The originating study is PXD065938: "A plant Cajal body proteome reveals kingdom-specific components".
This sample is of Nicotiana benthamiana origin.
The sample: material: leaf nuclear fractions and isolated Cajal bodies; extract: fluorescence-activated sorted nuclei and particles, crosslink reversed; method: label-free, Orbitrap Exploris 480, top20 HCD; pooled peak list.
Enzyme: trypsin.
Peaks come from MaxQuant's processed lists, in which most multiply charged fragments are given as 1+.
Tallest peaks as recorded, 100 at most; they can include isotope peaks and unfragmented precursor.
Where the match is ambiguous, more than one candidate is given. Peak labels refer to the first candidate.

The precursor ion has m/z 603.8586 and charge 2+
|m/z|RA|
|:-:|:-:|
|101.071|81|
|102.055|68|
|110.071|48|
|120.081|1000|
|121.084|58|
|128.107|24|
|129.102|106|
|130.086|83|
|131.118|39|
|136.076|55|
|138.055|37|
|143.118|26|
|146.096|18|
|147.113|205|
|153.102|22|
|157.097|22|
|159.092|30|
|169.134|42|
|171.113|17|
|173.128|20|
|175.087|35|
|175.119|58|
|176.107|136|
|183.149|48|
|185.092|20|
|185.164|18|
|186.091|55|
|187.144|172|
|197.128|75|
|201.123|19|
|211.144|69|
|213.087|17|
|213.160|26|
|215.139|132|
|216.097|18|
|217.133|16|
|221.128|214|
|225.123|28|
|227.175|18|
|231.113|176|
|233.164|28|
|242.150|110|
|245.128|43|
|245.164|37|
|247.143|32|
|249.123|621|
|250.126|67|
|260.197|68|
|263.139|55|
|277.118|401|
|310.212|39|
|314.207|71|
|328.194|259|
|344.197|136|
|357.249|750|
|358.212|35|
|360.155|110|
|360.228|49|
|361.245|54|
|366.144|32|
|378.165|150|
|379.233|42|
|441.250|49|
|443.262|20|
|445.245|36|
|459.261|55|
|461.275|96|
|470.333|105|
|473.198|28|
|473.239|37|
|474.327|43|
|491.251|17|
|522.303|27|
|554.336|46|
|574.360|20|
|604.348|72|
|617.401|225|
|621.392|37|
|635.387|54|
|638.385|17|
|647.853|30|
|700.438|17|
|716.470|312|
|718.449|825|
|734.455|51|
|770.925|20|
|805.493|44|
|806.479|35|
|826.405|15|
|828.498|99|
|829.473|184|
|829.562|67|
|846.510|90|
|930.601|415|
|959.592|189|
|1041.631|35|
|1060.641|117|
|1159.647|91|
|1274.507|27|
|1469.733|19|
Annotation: y1 +K = 147.113; y2 +L = 260.197; y3 +P = 357.249; y4 +I = 470.333; y5 +F = 617.401; y6 +V = 716.470; y7 +L = 829.562; y8 +T = 930.601; b2 +FE = 277.118; b3 +T = 378.165; b4 +L = 491.251; y1-H2O = 129.102; y1-NH3 = 130.086; y9-H2O = 1041.631; b3-H2O = 360.155; b4-H2O = 473.239; a2 = 249.123; internal-IP-CO = 183.149; internal-LV-CO = 185.164; internal-TL-CO = 187.144; internal-TL-H2O = 197.128; internal-IP = 211.144; internal-LV = 213.160; internal-TL = 215.139; internal-VF = 247.143; internal-TLV = 314.207; internal-FIP = 358.212; internal-LVF = 360.228; internal-TLVF = 461.275; imm(E) = 102.055; imm(F) = 120.081; imm(F) isotope = 121.084; a2 isotope = 250.126
Interpretation: FETLVFIPLK
Estimated probability: 0.99
Monoisotopic mass: 1205.7060 Da; Error: -2.8 ppm; Intensity explained: 56%; Residues the ladder does not order: F1-E2